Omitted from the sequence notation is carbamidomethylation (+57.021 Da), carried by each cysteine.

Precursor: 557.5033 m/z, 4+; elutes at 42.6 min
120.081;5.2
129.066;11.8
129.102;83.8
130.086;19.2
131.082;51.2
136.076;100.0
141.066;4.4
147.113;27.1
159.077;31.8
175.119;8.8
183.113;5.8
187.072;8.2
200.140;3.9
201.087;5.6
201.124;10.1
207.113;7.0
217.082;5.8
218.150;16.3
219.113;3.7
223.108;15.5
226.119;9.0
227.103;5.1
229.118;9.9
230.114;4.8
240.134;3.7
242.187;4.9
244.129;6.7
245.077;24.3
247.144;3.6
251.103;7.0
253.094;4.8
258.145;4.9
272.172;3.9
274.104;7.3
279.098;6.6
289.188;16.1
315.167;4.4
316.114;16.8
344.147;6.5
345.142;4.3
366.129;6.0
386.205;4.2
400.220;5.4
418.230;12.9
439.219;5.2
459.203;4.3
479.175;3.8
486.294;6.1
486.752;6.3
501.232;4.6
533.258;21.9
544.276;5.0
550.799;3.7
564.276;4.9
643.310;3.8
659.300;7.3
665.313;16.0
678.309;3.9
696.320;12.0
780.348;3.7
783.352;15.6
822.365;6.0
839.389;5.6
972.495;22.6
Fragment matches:
m/z 129.10: y1-H2O
m/z 130.09: y1-NH3
m/z 131.08: a2
m/z 136.08: immonium Y
m/z 141.07: b2-H2O
m/z 147.11: y1
m/z 159.08: b2
m/z 187.07: internal AD
m/z 200.14: y2-H2O
m/z 201.09: internal EA
m/z 201.12: y2-NH3
m/z 217.08: internal DE-CO
m/z 218.15: y2
m/z 223.11: internal SY-CO
m/z 230.11: b3
m/z 240.13: internal KE-H2O
m/z 244.13: internal DK
m/z 245.08: internal DE
m/z 251.10: internal SY
m/z 258.15: internal KE
m/z 279.10: internal DY
m/z 289.19: y3
m/z 315.17: internal ADK
m/z 316.11: internal DEA
m/z 345.14: b4
m/z 366.13: internal SYD
m/z 386.21: internal AADK
m/z 400.22: y4-H2O
m/z 418.23: y4
m/z 479.18: internal YDEA
m/z 533.26: y5
m/z 544.28: b6
m/z 659.30: b7
m/z 678.31: y6-H2O
m/z 696.32: y6
m/z 783.35: y7
m/z 822.37: b8
Possible sequences:
- SAADKADYKEAYMSYDEAAK (99%)
Chemical formula: C96H143N23O36S
Precursor error: +2.4 ppm
From protein: Treponemal membrane protein, putative (TDE_2432, Q73JI6)
Protein positions: 244-263
Precursor neutral mass: 2225.984 Da

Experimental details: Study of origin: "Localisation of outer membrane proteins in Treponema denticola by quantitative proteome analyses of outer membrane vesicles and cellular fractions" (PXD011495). The biological material was derived from Treponema denticola ATCC 35405. Sample details: strain: ATCC 35405. The peptides result from digestion with trypsin. The mass spectrometer used was Q Exactive, with HCD as the fragmentation method.